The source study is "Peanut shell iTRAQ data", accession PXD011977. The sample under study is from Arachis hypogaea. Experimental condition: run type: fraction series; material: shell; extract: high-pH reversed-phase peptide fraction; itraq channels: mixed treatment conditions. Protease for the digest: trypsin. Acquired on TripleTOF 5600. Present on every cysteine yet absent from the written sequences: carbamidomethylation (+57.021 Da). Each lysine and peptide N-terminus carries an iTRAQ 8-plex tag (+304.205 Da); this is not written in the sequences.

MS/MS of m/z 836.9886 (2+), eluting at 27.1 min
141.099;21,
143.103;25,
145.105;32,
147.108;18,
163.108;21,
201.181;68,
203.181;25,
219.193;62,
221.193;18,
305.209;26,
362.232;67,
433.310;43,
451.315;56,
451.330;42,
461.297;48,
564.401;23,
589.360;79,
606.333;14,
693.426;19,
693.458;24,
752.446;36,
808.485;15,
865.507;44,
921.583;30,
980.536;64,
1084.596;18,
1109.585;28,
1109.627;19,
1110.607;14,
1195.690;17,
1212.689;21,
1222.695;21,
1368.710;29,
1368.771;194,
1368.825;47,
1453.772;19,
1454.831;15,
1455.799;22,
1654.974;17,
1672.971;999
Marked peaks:
451.315	y1
564.401	y2
693.458	y3
808.485	y4
1212.689	y8
461.297	b2
865.507	b6
980.536	b7
1109.585	b8
433.310	a2
1672.971	p
Candidate: VGYGLADELK [near certain]
Formula: C62[13C]14H125N17[15N]2O22 | Calculated monoisotopic mass: 1671.9657 Da | Precursor mass error: -1.8 ppm | Share of listed intensity explained: 57% | Neutral mass: 1671.963 Da | Order taken from the database: V1-G2, Y3-A6